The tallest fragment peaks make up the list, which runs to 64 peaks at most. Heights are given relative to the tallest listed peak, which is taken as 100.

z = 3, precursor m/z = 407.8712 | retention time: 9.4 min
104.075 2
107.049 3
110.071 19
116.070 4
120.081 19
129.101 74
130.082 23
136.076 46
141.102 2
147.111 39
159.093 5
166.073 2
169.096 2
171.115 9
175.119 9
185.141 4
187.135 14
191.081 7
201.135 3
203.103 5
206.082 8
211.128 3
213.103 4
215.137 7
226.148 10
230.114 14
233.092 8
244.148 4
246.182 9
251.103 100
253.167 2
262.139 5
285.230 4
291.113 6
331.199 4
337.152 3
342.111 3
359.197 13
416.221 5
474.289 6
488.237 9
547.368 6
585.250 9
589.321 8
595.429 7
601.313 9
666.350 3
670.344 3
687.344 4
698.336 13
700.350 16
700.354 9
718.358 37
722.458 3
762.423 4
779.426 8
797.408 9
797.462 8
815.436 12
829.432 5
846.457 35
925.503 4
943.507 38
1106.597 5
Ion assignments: 129.101 is y(1)-H2O | 136.076 is immonium Y | 147.111 is y(1) | 246.182 is y(2) | 251.103 is a(2) | 474.289 is y(4) | 585.250 is internal PKEDD | 589.321 is y(5) | 698.336 is internal PKEDDL | 700.350 is y(6)-H2O | 718.358 is y(6) | 829.432 is y(7)-NH3 | 846.457 is y(7) | 925.503 is y(8)-H2O | 943.507 is y(8)
Match: DYPKEDDLVK [near certain]
Modifications: none
Calculated mass: 1220.5925 Da
Error: -0.6 ppm
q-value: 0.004
Measured neutral mass: 1220.592 Da

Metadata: The digesting enzyme was trypsin.